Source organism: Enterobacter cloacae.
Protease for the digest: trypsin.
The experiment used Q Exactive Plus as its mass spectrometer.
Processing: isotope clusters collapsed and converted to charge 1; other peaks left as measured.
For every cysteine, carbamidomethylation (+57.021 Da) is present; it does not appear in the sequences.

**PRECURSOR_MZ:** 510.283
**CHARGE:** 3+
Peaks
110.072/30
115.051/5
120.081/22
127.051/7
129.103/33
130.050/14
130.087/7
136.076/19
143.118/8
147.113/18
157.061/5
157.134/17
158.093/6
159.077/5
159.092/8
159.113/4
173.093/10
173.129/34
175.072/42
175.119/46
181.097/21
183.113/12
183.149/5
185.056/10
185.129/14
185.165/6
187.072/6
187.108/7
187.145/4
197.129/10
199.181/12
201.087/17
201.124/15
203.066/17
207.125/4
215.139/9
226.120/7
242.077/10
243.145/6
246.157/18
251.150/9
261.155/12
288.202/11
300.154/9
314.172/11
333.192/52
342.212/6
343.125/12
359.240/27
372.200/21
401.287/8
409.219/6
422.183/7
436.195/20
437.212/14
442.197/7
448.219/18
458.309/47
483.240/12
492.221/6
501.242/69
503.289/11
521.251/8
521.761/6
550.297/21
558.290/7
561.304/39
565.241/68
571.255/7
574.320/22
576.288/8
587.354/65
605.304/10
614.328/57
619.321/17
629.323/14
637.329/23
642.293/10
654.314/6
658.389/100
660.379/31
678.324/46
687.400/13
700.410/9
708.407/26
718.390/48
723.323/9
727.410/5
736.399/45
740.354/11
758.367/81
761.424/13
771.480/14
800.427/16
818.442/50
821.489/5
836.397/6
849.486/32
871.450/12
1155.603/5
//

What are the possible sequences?
NKVTDAEIAEVLAR
P(correct): 99%

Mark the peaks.
| m/z | ion |
|---|---|
| 158.093 | y1-NH3 |
| 175.119 | y1 |
| 226.120 | b2-NH3 |
| 243.145 | b2 |
| 246.157 | y2 |
| 300.154 | int. AEV |
| 314.172 | int. AEI |
| 342.212 | b3 |
| 359.240 | y3 |
| 458.309 | y4 |
| 558.290 | b5 |
| 587.354 | y5 |
| 629.323 | b6 |
| 658.389 | y6 |
| 740.354 | b7-H2O |
| 758.367 | b7 |
| 771.480 | y7 |
| 871.450 | b8 |

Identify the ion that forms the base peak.
You are looking at y6 at m/z 658.389, which corresponds to the last 6 residues (AEVLAR), charge 1+.